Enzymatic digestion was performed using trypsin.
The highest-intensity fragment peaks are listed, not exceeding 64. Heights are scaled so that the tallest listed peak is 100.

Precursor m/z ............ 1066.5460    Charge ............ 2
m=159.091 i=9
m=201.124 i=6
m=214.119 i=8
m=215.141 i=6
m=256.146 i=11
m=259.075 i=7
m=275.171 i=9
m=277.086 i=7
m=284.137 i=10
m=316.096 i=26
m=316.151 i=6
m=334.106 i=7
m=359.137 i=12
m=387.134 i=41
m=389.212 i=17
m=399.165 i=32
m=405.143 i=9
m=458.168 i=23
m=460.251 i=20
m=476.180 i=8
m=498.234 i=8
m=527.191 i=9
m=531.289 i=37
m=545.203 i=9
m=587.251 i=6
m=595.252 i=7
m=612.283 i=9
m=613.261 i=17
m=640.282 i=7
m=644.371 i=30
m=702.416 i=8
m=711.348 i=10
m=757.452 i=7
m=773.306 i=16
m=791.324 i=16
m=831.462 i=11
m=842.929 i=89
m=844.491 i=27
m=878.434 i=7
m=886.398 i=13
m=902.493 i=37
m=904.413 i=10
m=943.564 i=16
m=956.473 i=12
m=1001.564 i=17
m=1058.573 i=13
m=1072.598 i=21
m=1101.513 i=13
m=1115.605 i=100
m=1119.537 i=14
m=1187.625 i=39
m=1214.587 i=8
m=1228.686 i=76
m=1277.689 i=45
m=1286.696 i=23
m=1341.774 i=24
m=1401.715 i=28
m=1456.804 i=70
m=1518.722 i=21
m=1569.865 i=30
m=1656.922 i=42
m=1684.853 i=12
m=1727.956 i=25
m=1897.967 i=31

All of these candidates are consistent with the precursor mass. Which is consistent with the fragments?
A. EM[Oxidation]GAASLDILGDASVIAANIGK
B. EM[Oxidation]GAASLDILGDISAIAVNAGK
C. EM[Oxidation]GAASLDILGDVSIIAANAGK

Choice C (EM[Oxidation]GAASLDILGDVSIIAANAGK). Totals of matched b and y ions: 15 for A, 17 for B and 22 for C.

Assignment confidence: secure, 99%
Explained peaks: y3 at 275.171; y4 at 389.212; y5 at 460.251; y6 at 531.289; y7 at 644.371; y8 at 757.452; y9 at 844.491; y10 at 943.564; y11 at 1058.573; y12 at 1115.605; y13 at 1228.686; y14 at 1341.774; y15 at 1456.804; y16 at 1569.865; y17 at 1656.922; y18 at 1727.956; b2 at 277.086; b3 at 334.106; b4 at 405.143; b5 at 476.180; b8 at 791.324; b9 at 904.413; b2-H2O at 259.075; b3-H2O at 316.096; b4-H2O at 387.134; b5-H2O at 458.168; b6-H2O at 545.203; b8-H2O at 773.306; b9-H2O at 886.398; int(SL) at 201.124; int(SLD) at 316.151